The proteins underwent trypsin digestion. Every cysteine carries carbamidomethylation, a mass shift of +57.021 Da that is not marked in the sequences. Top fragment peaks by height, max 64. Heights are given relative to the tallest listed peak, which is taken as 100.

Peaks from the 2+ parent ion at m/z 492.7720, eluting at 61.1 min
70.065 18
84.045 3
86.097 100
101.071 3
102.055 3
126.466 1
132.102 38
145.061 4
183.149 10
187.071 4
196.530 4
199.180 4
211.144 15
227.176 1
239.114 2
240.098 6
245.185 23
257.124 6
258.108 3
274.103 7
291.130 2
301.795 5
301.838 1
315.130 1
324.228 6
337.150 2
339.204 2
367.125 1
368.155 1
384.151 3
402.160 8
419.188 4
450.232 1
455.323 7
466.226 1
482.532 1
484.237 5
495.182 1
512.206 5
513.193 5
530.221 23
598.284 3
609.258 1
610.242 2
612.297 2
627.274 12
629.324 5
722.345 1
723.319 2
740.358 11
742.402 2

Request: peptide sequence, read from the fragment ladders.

The neutral mass calculated from the precursor m/z 492.7720 and charge 2+ is 983.529 Da.

y ions, from the C-terminus, starting at water plus a proton (19.018):
y1 132.102: +113.084 = L/I
y2 245.185: +113.083 = L/I
y4 455.323: +210.138 = a gap that may be L/I + P (this step gives no order)
Intact peptide (MH+) less the final y ion: 529.21 = residues left unassigned

b ions in order from the N-terminus, measured from a proton (1.007):
b2 145.061: +144.054 = a gap that may be G + S (this step gives no order)
b3 274.103: +129.042 = E
b4 402.160: +128.057 = Q
b5 530.221: +128.061 = Q
b6 627.274: +97.053 = P
b7 740.358: +113.084 = L/I
Going from the last b ion to the whole peptide (MH+ minus water): 226.17 = perhaps L/I + L/I

The steps fix {144.054}EQQPLLL, where a mass stands for residues that they leave open. Leu and Ile weigh the same, so both are written L.

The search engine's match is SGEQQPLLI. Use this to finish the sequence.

144.054 = SG (calculated 144.053)
The whole peptide comes to 983.529 Da, against 983.529 measured.

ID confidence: 0.99
Interpreted peaks:
132.102	y1
245.185	y2
455.323	y4
145.061	b2
274.103	b3
402.160	b4
530.221	b5
627.274	b6
740.358	b7
227.176	y2-H2O
384.151	b4-H2O
512.206	b5-H2O
513.193	b5-NH3
609.258	b6-H2O
610.242	b6-NH3
722.345	b7-H2O
183.149	internal PL-CO
187.071	internal GE
211.144	internal PL
240.098	internal EQ-H2O
257.124	internal QQ
258.108	internal EQ
315.130	internal GEQ
324.228	internal PLL
339.204	internal QPL
70.065	imm(P)
84.045	imm(E-H2O)
86.097	imm(L/I)
101.071	imm(Q)
102.055	imm(E)